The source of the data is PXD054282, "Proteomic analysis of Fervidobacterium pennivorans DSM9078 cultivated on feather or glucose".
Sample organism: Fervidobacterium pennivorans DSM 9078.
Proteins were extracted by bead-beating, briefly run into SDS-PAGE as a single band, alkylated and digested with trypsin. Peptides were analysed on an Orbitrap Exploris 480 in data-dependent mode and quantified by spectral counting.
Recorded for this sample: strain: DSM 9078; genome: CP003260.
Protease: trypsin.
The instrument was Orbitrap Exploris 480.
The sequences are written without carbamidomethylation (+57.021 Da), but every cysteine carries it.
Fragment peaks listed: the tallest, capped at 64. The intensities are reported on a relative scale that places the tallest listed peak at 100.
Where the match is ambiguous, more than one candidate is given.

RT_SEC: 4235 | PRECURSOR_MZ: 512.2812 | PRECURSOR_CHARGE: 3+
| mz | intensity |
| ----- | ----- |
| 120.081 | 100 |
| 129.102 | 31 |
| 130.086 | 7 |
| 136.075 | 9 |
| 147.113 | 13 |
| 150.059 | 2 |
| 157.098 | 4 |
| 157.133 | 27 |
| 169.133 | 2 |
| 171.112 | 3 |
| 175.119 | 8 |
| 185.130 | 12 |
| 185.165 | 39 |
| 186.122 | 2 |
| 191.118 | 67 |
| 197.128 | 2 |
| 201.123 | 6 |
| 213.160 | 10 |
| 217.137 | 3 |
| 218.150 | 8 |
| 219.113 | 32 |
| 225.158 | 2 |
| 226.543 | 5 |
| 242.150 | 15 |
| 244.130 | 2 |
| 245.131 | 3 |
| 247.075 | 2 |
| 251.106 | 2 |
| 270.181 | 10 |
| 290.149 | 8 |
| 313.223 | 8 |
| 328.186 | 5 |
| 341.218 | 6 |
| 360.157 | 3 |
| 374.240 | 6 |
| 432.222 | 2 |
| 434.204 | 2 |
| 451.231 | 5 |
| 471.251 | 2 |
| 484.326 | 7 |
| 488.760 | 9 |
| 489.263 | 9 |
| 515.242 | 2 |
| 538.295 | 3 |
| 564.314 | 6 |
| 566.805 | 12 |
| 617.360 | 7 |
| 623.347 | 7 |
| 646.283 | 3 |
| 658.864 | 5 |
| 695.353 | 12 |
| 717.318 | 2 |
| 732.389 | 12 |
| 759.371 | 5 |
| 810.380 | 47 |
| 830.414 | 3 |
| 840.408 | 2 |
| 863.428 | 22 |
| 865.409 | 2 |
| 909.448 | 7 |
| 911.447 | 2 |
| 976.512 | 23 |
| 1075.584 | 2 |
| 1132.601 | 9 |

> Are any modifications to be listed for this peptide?
No modification to report.

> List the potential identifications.
#1 AFALGVLMDKDGVAK (prob. 99%)

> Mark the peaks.
- 147.11: y1+
- 218.15: y2+
- 374.24: y4+
- 489.26: y5+
- 617.36: y6+
- 732.39: y7+
- 863.43: y8+
- 432.22: y8++
- 976.51: y9+
- 488.76: y9++
- 1075.58: y10+
- 538.30: y10++
- 1132.60: y11+
- 566.81: y11++
- 623.35: y12++
- 658.86: y13++
- 219.11: b2+
- 290.15: b3+
- 129.10: y1-H2O+
- 130.09: y1-NH3+
- 201.12: y2-NH3+
- 471.25: y5-H2O+
- 191.12: a2+
- 157.10: GV internal
- 157.13: AL-CO internal
- 171.11: LG internal
- 185.13: AL internal
- 185.17: VL-CO internal
- 213.16: VL internal
- 217.14: LM-CO internal
- 242.15: ALG internal
- 244.13: DK internal
- 245.13: LM internal
- 247.08: MD internal
- 270.18: LGV internal
- 341.22: ALGV internal
- 360.16: LMD internal
- 120.08: imm. F

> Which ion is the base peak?
The signal at m/z 120.081 is annotated imm. F: the immonium ion of phenylalanine.

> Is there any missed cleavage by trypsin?
The peptide has 1, after K10.